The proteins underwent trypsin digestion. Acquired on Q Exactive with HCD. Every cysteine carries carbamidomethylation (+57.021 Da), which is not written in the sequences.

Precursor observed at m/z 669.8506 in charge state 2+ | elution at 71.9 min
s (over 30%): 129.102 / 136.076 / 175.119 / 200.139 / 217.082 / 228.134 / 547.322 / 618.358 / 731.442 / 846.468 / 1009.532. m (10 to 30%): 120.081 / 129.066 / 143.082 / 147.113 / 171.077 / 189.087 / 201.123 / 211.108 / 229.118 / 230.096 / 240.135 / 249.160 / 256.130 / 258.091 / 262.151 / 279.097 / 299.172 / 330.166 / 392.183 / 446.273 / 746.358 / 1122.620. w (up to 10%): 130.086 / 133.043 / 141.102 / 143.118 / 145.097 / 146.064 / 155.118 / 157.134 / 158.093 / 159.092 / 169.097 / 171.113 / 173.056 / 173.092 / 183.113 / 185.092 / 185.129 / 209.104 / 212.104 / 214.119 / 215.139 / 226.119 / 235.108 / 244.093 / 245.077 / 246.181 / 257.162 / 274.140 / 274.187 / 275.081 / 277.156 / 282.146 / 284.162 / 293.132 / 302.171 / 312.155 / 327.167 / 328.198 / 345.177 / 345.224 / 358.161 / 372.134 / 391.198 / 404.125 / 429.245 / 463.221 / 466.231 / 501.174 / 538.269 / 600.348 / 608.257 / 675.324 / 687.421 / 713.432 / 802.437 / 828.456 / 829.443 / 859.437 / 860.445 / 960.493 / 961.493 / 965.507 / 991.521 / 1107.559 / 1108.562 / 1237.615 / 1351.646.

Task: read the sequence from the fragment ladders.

Precursor neutral mass is 1337.687 Da (m/z 669.8506, charge state 2+).

Here is the y series, read from the C-terminus and starting from water plus a proton (19.018):
y1 175.119: +156.101 = R
y2 274.187: +99.068 = V
y3 345.224: +71.037 = A
y4 446.273: +101.049 = T
y5 547.322: +101.049 = T
y6 618.358: +71.036 = A
y7 731.442: +113.084 = L/I
y8 846.468: +115.026 = D
y9 1009.532: +163.064 = Y
y10 1122.620: +113.088 = L/I
MH+ minus the last y ion: 216.07 = possibly D + T, or E + S

Reading from the N-terminal end, the b series starts at a proton (1.007):
b2 217.082: +216.075 = possibly D + T, or E + S
b3 330.166: +113.084 = L/I
b5 608.257: +278.091 = possibly D + Y, or F + M, or M + M(+15.99)

Sequence with mass gaps: [216.075 Da]LYDLATTAVR. Any L could be I.

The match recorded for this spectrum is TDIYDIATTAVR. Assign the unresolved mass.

Gap 216.075 -> TD (216.075)
Its calculated mass is 1337.683 Da, and the precursor gives 1337.687.

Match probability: 99%
Marked peaks:
- 136.076: imm(Y)
- 143.118: internal-AV-28
- 145.097: internal-AT-28
- 157.134: internal-IA-28
- 158.093: y1-17
- 171.113: internal-AV
- 173.092: internal-AT
- 175.119: y1
- 185.129: internal-IA
- 189.087: a2
- 201.123: internal-DI-28
- 217.082: b2
- 229.118: internal-DI
- 249.160: internal-IY-28
- 256.130: internal-ATT-18
- 257.162: y2-17
- 274.140: internal-ATT
- 274.187: y2
- 277.156: internal-IY
- 279.097: internal-YD
- 302.171: a3
- 312.155: b3-18
- 328.198: y3-17
- 330.166: b3
- 345.177: internal-ATTA
- 345.224: y3
- 392.183: internal-DIY
- 429.245: y4-17
- 446.273: y4
- 463.221: internal-YDIA
- 547.322: y5
- 600.348: y6-18
- 608.257: b5
- 618.358: y6
- 713.432: y7-18
- 731.442: y7
- 828.456: y8-18
- 829.443: y8-17
- 846.468: y8
- 991.521: y9-18
- 1009.532: y9
- 1122.620: y10
Probable second peptide in the scan: NLAVPCNEFTLAHFESR, charge 3, m/z 668.99; its peaks: b2 228.134, y2 262.151, b3 299.172, y5 675.324, y6 746.358, y7 859.437, y8 960.493, y9 1107.559